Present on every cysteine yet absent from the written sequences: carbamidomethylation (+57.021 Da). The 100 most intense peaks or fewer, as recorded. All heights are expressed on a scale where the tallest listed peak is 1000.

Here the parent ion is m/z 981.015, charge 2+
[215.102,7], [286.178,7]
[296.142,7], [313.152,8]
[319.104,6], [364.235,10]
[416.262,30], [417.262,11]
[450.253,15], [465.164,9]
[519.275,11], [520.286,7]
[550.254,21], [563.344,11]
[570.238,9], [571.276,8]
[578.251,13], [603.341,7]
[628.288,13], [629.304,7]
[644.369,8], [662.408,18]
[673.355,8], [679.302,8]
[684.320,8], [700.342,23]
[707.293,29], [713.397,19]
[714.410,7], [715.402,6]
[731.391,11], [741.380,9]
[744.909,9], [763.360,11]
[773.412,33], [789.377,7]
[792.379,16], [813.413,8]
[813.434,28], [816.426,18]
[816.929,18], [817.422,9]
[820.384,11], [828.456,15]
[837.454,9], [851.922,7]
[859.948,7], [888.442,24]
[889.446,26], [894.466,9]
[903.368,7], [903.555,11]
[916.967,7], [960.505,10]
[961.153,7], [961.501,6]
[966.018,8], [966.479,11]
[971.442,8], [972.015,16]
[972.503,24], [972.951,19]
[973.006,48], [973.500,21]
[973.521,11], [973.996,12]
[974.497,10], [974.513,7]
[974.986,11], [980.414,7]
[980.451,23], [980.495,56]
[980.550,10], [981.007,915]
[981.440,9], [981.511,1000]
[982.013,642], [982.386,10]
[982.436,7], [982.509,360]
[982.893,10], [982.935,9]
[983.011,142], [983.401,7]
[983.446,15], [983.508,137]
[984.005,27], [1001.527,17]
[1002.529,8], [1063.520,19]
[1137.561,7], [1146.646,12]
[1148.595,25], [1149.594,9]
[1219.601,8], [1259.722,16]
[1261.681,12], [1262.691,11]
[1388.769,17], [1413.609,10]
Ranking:
* KNSPCILFIDEIDAIGR	very high
Formula: C86H141N23O27S
Backbone bonds with an ion: 10 of 16
Fragment matches: 313.152 is b3-NH3+ | 416.262 is y4+ | 417.262 is y4+ isotope | 570.238 is b5-NH3+ | 644.369 is y6+ | 700.342 is b6+ | 773.412 is y7+ | 813.434 is b7+ | 816.426 is y14++ | 816.929 is y14++ isotope | 859.948 is y15++ | 888.442 is y8+ | 889.446 is y8+ isotope | 916.967 is y16++ | 960.505 is b8+ | 961.501 is b8+ isotope | 972.015 is p-H2O++ | 972.503 is p-NH3++ | 973.006 is p-NH3++ isotope | 973.500 is p-NH3++ 2nd isotope | 973.996 is p-NH3++ 3rd isotope | 981.007 is p++ | 981.511 is p++ isotope | 982.013 is p++ 2nd isotope | 982.509 is p++ 3rd isotope | 1001.527 is y9+ | 1002.529 is y9+ isotope | 1148.595 is y10+ | 1149.594 is y10+ isotope | 1261.681 is y11+ | 1262.691 is y11+ isotope

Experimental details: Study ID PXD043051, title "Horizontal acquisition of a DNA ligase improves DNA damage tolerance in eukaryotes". Derived from Adineta vaga. Conditions of this sample: material: whole animal soluble protein extract. The protease here was trypsin. MS used: timsTOF Pro.